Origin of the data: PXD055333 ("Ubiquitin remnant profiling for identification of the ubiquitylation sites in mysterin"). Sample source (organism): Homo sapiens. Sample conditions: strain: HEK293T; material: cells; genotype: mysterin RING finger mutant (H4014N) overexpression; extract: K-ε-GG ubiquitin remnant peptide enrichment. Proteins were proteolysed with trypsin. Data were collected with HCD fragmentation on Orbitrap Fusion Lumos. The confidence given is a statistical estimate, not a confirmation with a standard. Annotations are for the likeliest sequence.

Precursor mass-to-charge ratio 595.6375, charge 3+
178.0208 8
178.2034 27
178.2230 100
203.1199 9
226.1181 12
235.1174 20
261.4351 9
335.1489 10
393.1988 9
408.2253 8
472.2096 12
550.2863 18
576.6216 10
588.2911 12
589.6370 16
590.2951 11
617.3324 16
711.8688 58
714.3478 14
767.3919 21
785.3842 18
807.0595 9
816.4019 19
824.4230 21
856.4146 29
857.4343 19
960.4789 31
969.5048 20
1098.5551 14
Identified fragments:
mz,ion
335.1489,y2 +C(cam)R
472.2096,y3 +H
714.3478,y4 +K(gg)
785.3842,y5 +A
393.1988,y5^2
856.4146,y6 +A
969.5048,y7 +L
1098.5551,y8 +E
711.8688,y12^2
824.4230,y14^2 +PQ
235.1174,b2 +HP
588.2911,b6
816.4019,b8 +VE
767.3919,y13-NH3^2
589.6370,parent-H2O^3
226.1181,int PQ
ID: HPQPGAVELAAK(gg)HC(cam)R
Estimated probability: 0.99
Not ruled out: none
Chemical formula: C75H121N27O22S | Calculated mass: 1783.8900 Da | Precursor mass error: +0.4 ppm | Bonds covered: 11 of 14 | Protein match: Multifunctional protein CAD (CAD, P27708) | Residues: 2025-2039 | Protein's organism: Homo sapiens